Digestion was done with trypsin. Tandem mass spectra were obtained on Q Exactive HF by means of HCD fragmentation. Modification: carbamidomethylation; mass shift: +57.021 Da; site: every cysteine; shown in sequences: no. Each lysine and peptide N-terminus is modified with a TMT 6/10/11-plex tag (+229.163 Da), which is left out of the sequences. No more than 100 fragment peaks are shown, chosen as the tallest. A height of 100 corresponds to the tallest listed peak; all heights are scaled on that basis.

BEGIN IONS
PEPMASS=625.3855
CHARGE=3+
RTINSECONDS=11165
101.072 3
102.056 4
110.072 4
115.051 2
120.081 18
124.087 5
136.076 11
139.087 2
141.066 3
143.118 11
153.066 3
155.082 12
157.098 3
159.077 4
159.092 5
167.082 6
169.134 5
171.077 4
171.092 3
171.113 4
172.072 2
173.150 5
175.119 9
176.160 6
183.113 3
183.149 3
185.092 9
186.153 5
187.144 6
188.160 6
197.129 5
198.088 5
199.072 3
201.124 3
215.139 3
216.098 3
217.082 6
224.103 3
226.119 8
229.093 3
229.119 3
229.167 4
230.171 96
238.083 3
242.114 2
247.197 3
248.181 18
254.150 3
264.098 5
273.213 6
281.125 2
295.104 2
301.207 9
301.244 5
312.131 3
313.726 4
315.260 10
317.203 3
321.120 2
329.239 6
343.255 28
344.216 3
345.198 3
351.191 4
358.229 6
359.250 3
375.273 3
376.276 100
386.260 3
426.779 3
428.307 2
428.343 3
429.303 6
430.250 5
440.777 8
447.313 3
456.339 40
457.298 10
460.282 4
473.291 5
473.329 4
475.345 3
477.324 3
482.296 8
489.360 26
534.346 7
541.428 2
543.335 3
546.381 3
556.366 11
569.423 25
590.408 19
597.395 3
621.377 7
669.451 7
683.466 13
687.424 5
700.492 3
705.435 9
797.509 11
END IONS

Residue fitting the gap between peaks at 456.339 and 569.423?
The distance between the peaks is 113.084, which fits the residue mass of leucine or isoleucine (L/I), 113.084.

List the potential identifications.
ILIGGNTTGLDTLK
Assignment confidence: 0.99

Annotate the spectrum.
229.093 internal GGN
230.171 whole tag
315.260 a1
343.255 b1
344.216 y4-18(2+)
359.250 y1-17
376.276 y1
428.343 a2
456.339 b2
489.360 y2
541.428 a3
569.423 b3
590.408 y3
683.466 b5
687.424 y4-18
705.435 y4
797.509 b6

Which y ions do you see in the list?
y1, y2, y3 and y4.

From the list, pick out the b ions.
b1, b2, b3, b5 and b6.

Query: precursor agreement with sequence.
Calc. m/z 625.3836, error +3.0 ppm.